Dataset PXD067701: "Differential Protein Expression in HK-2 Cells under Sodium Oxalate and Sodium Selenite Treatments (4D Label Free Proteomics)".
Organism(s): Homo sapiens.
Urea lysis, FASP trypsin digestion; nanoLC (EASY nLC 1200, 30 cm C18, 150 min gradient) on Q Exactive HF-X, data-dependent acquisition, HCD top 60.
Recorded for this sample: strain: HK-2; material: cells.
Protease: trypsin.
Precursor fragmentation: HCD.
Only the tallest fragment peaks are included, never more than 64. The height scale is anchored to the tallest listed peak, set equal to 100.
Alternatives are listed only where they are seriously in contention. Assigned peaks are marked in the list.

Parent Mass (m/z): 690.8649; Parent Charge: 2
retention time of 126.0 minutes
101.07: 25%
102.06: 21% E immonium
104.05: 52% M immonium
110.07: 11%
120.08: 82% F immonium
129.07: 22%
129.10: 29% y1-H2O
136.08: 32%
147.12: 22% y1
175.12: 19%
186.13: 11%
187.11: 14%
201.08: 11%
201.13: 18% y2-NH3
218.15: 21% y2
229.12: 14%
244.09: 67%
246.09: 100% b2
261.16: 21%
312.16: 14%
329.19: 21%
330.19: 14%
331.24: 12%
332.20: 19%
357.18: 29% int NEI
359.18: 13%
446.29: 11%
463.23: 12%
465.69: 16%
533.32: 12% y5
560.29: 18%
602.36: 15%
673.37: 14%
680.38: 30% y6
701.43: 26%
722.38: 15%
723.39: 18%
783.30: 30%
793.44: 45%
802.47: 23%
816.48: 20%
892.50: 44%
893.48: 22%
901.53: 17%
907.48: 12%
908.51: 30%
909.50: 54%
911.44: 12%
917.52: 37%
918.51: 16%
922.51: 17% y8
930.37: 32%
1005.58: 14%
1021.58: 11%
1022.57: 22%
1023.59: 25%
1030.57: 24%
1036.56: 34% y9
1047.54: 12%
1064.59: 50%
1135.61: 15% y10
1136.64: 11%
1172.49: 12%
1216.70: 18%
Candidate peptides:
#1 MNVNEIFMAIAK (confidence 0.99)
Chemical formula: C61H101N15O17S2
Calculated monoisotopic mass: 1379.6941 Da
Backbone bonds with an ion: 7 of 11
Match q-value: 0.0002
Precursor neutral mass: 1379.715 Da
Specificity: one end was not made by the enzyme
Order taken from the database: M1-N2, E5-I6, M8-I10